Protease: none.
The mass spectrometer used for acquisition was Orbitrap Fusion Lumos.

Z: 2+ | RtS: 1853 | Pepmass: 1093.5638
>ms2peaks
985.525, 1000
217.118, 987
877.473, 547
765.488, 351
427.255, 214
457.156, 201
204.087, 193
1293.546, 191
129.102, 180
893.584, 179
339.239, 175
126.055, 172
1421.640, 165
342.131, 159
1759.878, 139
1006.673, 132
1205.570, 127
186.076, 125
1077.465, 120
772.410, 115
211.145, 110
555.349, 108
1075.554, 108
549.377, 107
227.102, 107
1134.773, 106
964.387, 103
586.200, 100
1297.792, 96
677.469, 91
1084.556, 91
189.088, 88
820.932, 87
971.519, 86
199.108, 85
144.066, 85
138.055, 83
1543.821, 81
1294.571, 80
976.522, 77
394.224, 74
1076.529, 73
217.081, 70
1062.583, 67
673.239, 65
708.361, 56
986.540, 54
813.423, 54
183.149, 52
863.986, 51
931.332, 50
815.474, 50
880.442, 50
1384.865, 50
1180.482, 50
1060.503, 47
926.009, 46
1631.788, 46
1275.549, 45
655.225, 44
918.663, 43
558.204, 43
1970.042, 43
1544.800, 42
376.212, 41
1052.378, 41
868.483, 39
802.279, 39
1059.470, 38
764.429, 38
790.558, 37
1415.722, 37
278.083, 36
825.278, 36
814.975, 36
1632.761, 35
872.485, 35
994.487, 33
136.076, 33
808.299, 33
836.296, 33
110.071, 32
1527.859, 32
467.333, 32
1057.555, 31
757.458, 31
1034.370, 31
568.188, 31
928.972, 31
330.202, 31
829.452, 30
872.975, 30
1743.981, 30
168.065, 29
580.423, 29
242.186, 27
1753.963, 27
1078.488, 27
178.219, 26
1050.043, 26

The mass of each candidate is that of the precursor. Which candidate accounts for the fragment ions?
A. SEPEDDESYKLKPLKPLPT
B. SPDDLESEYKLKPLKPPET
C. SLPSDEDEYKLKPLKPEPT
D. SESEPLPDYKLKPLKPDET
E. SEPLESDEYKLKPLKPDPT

Result: A, SEPEDDESYKLKPLKPLPT.

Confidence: 99%
Peak annotations:
y2 217.118
y3 330.202
y4 427.255
y5 555.349
y7 765.488
y8 893.584
y9 1006.673
y10 1134.773
y12 1384.865
y13++ 757.458
y14++ 814.975
y15 1743.981
y15++ 872.485
y18++ 1050.043
b2 217.081
b5 558.204
b6 673.239
b7 802.279
b9 1052.378
b10 1180.482
b11 1293.546
b12 1421.640
b14 1631.788
b15 1759.878
b15++ 880.442
b16++ 928.972
b17 1970.042
b17++ 985.525
y2-H2O 199.108
b6-H2O 655.225
b9-H2O 1034.370
b11-H2O 1275.549
b17-H2O++ 976.522
a2 189.088
prec-H2O++ 1084.556
internal PL-CO 183.149
internal PL 211.145
internal EP 227.102
internal KL 242.186
internal LKP 339.239
internal PED 342.131
internal PEDD 457.156
internal KLKP 467.333
internal PLKPL 549.377
internal PEDDE 586.200
imm. Y 136.076
y14++ isotope 815.474